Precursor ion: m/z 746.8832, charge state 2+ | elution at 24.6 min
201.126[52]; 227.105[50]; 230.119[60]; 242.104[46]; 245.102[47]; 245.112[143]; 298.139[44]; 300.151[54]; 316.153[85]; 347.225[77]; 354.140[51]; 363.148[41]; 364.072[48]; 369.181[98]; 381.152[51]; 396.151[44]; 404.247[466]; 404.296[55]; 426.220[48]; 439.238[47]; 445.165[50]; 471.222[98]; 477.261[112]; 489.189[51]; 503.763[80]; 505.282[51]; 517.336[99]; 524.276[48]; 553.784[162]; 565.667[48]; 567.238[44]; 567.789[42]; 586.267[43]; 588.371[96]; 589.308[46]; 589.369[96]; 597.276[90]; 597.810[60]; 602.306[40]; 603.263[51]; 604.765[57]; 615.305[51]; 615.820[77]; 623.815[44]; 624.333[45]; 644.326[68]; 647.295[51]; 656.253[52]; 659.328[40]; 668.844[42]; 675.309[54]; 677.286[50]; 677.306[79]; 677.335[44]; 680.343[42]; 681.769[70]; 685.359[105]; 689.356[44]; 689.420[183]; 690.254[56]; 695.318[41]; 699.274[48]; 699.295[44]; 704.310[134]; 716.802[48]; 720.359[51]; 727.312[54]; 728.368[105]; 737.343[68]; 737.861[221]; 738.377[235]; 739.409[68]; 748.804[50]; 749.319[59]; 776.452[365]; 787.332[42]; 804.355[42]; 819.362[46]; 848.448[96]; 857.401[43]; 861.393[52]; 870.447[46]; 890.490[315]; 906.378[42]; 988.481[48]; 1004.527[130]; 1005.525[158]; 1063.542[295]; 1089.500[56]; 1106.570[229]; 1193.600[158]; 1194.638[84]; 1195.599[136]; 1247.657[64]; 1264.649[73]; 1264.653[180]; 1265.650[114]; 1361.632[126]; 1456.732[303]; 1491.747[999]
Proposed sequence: LDASTN[Deamidated]NSTAIGLSK (strong, 85%)
Calculated monoisotopic mass: 1491.7417 Da | Mass error: +6.8 ppm | Backbone bonds with an ion: 11 of 14 | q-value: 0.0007 | Protein's organism: Caulobacter vibrioides | Measured neutral mass: 1491.752 Da | Order not shown by the fragments: L1-D2, L13-K15
Peak labels:
404.247,y4
776.452,y8
890.490,y9
738.377,precursor-NH3²⁺
1106.570,y11
737.861,precursor-H2O²⁺
689.420,y7
553.784,y11²⁺
1005.525,y10
1193.600,y12
1361.632,y14-H2O
517.336,y5
369.181,b4-H2O
588.371,y6
347.225,y3
1264.649,y13
1089.500,b11
300.151,b3
201.126,a2
603.263,b6
988.481,y10-NH3
623.815,y13-H2O²⁺
699.295,b7-H2O

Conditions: The sample derives from Caulobacter vibrioides NA1000. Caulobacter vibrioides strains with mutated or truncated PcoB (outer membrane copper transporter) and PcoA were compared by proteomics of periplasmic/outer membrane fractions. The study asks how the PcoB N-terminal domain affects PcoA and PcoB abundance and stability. Sample conditions: strain: NA1000; medium: PYE. Enzyme: trypsin. These spectra were measured on timsTOF Pro.